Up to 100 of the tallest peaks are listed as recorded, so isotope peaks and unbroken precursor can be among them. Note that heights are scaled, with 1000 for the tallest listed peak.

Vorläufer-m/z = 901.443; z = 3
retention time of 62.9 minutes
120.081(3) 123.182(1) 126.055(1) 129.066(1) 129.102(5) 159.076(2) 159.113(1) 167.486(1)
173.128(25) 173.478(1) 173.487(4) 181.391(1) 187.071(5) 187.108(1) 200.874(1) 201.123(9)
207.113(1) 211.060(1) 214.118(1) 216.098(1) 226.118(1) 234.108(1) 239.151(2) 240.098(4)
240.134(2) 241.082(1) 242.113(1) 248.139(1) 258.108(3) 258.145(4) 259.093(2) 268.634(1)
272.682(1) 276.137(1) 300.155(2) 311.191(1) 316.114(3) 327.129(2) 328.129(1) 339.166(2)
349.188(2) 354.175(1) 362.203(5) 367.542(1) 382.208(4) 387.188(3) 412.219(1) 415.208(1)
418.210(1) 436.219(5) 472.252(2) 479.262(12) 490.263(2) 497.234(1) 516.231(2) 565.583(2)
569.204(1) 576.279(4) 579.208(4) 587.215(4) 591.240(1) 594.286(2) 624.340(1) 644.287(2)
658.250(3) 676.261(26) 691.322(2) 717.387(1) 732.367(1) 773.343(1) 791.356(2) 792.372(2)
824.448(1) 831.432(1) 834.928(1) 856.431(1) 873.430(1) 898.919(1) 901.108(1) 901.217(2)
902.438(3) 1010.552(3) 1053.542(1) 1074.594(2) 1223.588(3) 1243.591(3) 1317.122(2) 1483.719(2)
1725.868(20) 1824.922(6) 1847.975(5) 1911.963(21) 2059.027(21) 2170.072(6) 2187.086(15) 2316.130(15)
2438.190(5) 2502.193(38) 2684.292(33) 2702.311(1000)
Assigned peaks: 234.108 -> y2 +NT | 362.203 -> y3 +K | 490.263 -> y4 +Q | 717.387 -> y6 +NI | 1074.594 -> y9 +KQT | 834.928 -> y14^2 | 1725.868 -> y15 +G | 1824.922 -> y16 +V | 1911.963 -> y17 +S | 2059.027 -> y18 +F | 2187.086 -> y19 +Q | 2316.130 -> y20 +E | 2502.193 -> y22 +GE | 201.123 -> b2 +SL | 258.145 -> b3 +G | 387.188 -> b4 +E | 516.231 -> b5 +E | 644.287 -> b6 +Q | 791.356 -> b7 +F | 216.098 -> y2-18 | 472.252 -> y4-18 | 2170.072 -> y19-17 | 2438.190 -> y22-64 | 240.134 -> b3-18 | 773.343 -> b7-18 | 173.128 -> a2 | 2702.311 -> p | 120.081 -> imm. F
Candidates, best first: {"SLGEEQFSVGSVNFM[Oxidation]KQTNIQKNT": "90%"}
Elemental formula: C115H184N32O41S
Calculated mass: 2701.3017 Da
Share of listed intensity explained: 86%
Bonds covered: 14 of 23
Source protein: N-acetyltransferase ESCO2 (ESCO2, Q56NI9)
Observed mass: 2701.307 Da
Residues whose order the peaks leave open: S1-L2, S11-M15, K16-T18, N19-I20, N23-T24

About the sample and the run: Species: Homo sapiens. A protease was not used on the sample before the peptides were measured. Acquisition instrument: Orbitrap Fusion.